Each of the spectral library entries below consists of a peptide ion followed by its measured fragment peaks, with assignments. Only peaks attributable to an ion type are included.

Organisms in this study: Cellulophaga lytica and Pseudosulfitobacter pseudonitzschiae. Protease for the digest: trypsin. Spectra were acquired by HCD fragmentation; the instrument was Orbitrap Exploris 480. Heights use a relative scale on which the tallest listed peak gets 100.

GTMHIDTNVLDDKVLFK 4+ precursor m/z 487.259
<peaks>
110.071  24% imm. H
120.081  42% imm. F
129.102  97% y1-H2O
130.086  40% y1-NH3
131.081  49% a2
147.113  85% y1
159.076  31% b2
269.107  43% MH internal
294.181  42% y2
375.232  47% y6^2
407.265  39% y3
427.177  18% b4
432.746  46% y7^2
489.287  91% y8^2
497.217  24% MHID internal
506.333  30% y4
538.822  27% y9^2
655.287  25% b6
749.456  33% y6
852.371  18% b8-H2O
864.483  100% y7
870.379  32% b8
977.566  42% y8
</peaks>
Est. probability: 0.99

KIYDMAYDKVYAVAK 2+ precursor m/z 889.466
<peaks>
129.102  100% y1-H2O
147.113  19% y1
218.150  49% y2
242.187  14% b2
317.219  23% y3
388.258  22% y4
405.253  15% b3
481.175  11% YDMA internal
520.278  36% b4
551.319  26% y5
650.392  11% y6
651.315  18% b5
722.354  30% b6
731.359  17% b12^2
768.875  86% y13^2
778.485  23% y7
780.895  19% b13^2
816.413  17% b14^2
825.416  31% y14^2
880.462  19% p-H2O^2
880.951  37% p-NH3^2
885.420  19% b7
893.511  22% y8
1000.445  26% b8
1056.573  46% y9
1127.611  46% y10
1227.605  20% b10
1258.652  40% y11
1373.682  34% y12
1390.667  16% b11
1461.709  17% b12
1536.743  46% y13
1560.780  19% b13
</peaks>
Est. probability: 0.99

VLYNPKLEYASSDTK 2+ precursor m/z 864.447
<peaks>
129.102  36% y1-H2O
136.076  30% imm. Y
185.164  40% a2
213.159  51% b2
248.160  62% y2
376.224  23% b3
490.267  20% b4
619.816  40% y11^2
676.839  29% y12^2
758.368  27% y13^2
758.876  33% y13^2 13C
771.349  19% y7
855.936  29% p-NH3^2
900.396  21% y8
1013.475  41% y9
1238.626  100% y11
</peaks>
Est. probability: 0.99

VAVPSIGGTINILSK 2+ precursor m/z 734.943
<peaks>
129.102  7% y1-H2O
143.118  5% a2
157.098  5% PS-CO internal
171.113  35% b2
185.092  15% PS internal
201.124  10% SI internal
234.145  8% y2
270.181  11% b3
280.166  7% PSI-H2O internal
298.176  4% PSI internal
347.229  5% y3
355.198  4% AVPS internal
574.355  5% y5
591.350  6% y12-H2O^2
600.354  100% y12^2
649.892  9% y13^2
788.487  4% y7
845.511  11% y8
902.532  52% y9
1015.615  17% y10
1102.645  22% y11
1199.703  59% y12
</peaks>
Est. probability: 0.99

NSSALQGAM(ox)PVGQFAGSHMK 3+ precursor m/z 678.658
<peaks>
110.072  13% imm. H
129.102  28% y1-H2O
147.113  21% y1
174.088  18% a2
202.082  38% b2
271.103  18% b3-H2O
342.141  31% b4-H2O
360.156  14% b4
559.269  23% y5
579.789  41% y11^2
630.301  22% y6
653.306  21% y12^2
717.342  17% y14^2
772.372  12% y15-H2O^2
772.855  26% y15-NH3^2
777.365  24% y7
962.455  79% y9
1158.573  100% y11
</peaks>
Est. probability: 0.99